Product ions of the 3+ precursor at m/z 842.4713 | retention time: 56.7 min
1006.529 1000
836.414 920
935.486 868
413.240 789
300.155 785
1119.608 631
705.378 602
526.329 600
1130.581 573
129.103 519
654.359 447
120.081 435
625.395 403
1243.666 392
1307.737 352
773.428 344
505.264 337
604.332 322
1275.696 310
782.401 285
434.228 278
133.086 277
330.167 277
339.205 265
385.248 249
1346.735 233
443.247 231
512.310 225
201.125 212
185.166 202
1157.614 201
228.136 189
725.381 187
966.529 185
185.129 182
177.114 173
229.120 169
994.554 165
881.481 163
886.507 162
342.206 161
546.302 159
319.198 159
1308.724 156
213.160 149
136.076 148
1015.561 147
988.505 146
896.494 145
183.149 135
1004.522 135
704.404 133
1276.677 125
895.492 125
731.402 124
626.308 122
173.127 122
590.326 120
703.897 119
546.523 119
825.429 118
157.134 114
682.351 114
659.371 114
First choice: LADLIVTDPLQAGVIAVMTVADTAK - likely; else IADLIVTDPLQAGVIAVMTVADTAK - unlikely
These differ only by I and L, which have the same mass.
Annotation, taking the likeliest candidate: y1-H2O 129.103 | a2 157.134 | b2 185.129 | internal IV-CO 185.166 | y2-NH3 201.125 | internal IV 213.160 | internal AGV 228.136 | internal DL 229.120 | b3 300.155 | y3 319.198 | internal PLQ 339.205 | internal DLI 342.206 | a4 385.248 | b4 413.240 | y4 434.228 | y5 505.264 | b5 526.329 | y6 604.332 | b6 625.395 | y7 705.378 | y8 836.414 | y9 935.486 | y10-H2O 988.505 | y10 1006.529 | y11 1119.608 | y13 1275.696 | b13 1307.737 | y14 1346.735
Probably co-isolated: SLELIDELNINGTVR, charge 2, m/z 843.46; its peaks: b3 330.167 | b4 443.247 | y5 546.302 | y7 773.428 | y8 886.507 | y10 1130.581 | y11 1243.666

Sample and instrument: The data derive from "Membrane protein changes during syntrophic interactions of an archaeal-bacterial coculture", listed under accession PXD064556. The study covers Nitratidesulfovibrio vulgaris str. Hildenborough and Methanococcus maripaludis S2. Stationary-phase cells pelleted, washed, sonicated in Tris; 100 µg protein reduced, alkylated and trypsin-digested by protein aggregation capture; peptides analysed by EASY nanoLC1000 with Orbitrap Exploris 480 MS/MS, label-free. The sample: treatment: monoculture; material: whole cells; medium: CCMA medium, anaerobic, 37 °C; time: stationary phase. Digested with trypsin. Instrument used: Orbitrap Exploris 480. Fragmentation used: HCD.